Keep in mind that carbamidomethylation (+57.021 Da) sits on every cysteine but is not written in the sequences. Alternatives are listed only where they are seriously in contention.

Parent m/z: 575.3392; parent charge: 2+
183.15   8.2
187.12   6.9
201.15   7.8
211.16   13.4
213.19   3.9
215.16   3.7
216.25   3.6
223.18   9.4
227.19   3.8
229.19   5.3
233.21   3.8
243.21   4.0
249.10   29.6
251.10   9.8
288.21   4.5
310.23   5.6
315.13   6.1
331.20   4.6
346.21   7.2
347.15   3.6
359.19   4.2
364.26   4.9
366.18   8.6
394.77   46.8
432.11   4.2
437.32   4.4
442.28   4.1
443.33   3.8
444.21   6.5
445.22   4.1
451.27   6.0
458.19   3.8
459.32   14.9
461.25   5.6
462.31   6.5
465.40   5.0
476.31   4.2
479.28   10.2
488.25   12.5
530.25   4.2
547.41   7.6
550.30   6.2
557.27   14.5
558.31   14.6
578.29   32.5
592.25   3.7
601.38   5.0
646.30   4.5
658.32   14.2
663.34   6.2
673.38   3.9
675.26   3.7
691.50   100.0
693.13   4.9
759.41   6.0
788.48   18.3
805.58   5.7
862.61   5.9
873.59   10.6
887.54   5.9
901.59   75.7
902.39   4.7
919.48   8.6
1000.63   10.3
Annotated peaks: 223.18 = a2 | 233.21 = b2-H2O | 249.10 = y2 | 251.10 = b2 | 366.18 = b3 | 394.77 = b7++ | 451.27 = a4 | 459.32 = y4 | 461.25 = b4-H2O | 479.28 = b4 | 550.30 = a5 | 578.29 = b5 | 673.38 = b6-H2O | 691.50 = b6 | 788.48 = b7 | 873.59 = a8 | 901.59 = b8 | 1000.63 = b9
ID: LHDLVLPLVM [99%]
Modified residues: none; Formula: C54H92N12O13S; Calculated monoisotopic mass: 1148.6628 Da; Error: +1.0 ppm; Explained intensity: 59%; Protein match: Proline-, glutamic acid- and leucine-rich protein 1 (Pelp1, Q9DBD5); Position in protein: 549-558; Organism: Mus musculus; Termini: one end was not made by the enzyme; Residues whose order the peaks leave open: L1-H2

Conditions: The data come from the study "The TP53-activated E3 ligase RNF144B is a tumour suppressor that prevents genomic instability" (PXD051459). This one is from Mus musculus. Sample details: material: oncogene-expressing (E1A, HRas G12V) mouse embryonic fibroblasts; genotype: control shRNA (Renilla); medium: DMEM with 10% FBS. Protein digestion was performed with trypsin. Setup: Orbitrap Eclipse, HCD. The fragment scans are low resolution (about ±0.5 m/z).